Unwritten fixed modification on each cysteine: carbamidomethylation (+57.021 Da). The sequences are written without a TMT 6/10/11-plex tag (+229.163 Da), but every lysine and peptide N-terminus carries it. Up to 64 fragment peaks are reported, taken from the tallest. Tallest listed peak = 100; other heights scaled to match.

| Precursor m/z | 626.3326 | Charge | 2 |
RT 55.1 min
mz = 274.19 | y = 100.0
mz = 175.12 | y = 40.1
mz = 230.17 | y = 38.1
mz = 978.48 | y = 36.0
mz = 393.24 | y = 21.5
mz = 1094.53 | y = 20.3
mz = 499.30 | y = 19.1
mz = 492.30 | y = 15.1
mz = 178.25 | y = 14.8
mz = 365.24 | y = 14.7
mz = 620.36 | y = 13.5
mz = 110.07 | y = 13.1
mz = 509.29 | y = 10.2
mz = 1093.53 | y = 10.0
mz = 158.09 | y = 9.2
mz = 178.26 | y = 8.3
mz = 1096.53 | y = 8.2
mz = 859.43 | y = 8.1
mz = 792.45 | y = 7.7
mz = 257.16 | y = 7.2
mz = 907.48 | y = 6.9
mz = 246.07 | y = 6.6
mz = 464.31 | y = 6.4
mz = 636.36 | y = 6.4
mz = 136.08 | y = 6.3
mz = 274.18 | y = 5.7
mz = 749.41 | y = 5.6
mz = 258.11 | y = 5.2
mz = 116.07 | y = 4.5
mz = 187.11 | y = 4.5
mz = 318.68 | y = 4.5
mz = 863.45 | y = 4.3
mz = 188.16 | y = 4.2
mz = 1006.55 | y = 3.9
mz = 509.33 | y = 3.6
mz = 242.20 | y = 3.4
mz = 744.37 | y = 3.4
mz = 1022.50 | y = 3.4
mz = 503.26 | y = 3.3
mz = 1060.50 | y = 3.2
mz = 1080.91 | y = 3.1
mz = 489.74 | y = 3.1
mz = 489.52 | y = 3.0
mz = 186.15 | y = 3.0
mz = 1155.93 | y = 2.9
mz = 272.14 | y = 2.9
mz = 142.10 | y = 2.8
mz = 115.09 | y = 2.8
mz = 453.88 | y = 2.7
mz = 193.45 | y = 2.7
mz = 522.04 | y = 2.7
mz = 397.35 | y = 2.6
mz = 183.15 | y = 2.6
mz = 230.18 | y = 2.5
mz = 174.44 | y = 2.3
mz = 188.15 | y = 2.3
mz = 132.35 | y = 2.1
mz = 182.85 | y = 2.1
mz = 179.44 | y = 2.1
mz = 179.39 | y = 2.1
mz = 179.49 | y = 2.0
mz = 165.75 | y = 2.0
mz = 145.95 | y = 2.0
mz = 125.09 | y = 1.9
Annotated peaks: 136.08: Imm-Y, 158.09: y1-NH3, 175.12: y1, 230.17: tag ion, 257.16: y2-NH3, 258.11: int(QE), 274.19: y2, 365.24: a1, 393.24: b1, 464.31: a2, 492.30: b2, 503.26: y4, 620.36: b3, 749.41: b4, 859.43: y7, 863.45: b5, 978.48: b6
Best hit: YVQENDVR (near certain, 99%)
Mods: only the fixed ones; Calculated mass: 1250.6458 Da; Precursor mass error: +3.9 ppm; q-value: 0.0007; Source protein: Glutamine synthetase (Dhaf_0994, B8FYG7); Protein positions: 11-18; Organism: Desulfitobacterium hafniense; Measured neutral mass: 1250.651 Da

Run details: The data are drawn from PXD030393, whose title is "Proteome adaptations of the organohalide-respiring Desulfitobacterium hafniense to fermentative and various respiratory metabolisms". The sample is from Desulfitobacterium hafniense DCB-2. Sample conditions: strain: DCB-2; material: cells; extract: OFF-Gel peptide fraction; fraction: 01. Enzyme used for proteolysis: trypsin. Recorded with HCD fragmentation (instrument: Orbitrap Fusion Lumos).